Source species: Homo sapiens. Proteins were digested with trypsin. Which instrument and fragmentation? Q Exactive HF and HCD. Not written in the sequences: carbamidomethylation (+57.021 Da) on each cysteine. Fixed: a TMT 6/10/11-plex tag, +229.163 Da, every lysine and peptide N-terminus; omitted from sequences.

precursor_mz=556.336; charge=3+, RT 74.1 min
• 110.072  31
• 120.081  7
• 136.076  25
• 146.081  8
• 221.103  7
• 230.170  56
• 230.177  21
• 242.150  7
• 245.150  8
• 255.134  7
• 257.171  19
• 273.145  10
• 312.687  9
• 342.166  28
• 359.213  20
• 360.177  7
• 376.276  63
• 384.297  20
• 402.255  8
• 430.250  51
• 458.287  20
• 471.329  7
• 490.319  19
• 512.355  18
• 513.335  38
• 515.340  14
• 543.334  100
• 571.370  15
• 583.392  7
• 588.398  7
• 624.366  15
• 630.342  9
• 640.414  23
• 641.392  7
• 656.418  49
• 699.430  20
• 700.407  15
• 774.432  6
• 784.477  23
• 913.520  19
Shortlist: {"EALIQELQHK": "99%"}
Mods: only the fixed ones | Elemental formula: C69[13C]8H129N17[15N]2O21 | Bonds covered: 9 of 9 | Residues the ladder does not order: none
Matched peaks: [(110.07, "H immonium"), (230.17, "intact tag"), (242.15, "internal IQ"), (257.17, "y2²⁺"), (312.69, "y3-NH3²⁺"), (359.21, "b1"), (376.28, "y1"), (402.26, "a2"), (430.25, "b2"), (513.34, "y2"), (515.34, "a3"), (543.33, "b3"), (624.37, "y3-NH3"), (641.39, "y3"), (656.42, "b4"), (784.48, "b5"), (913.52, "b6")]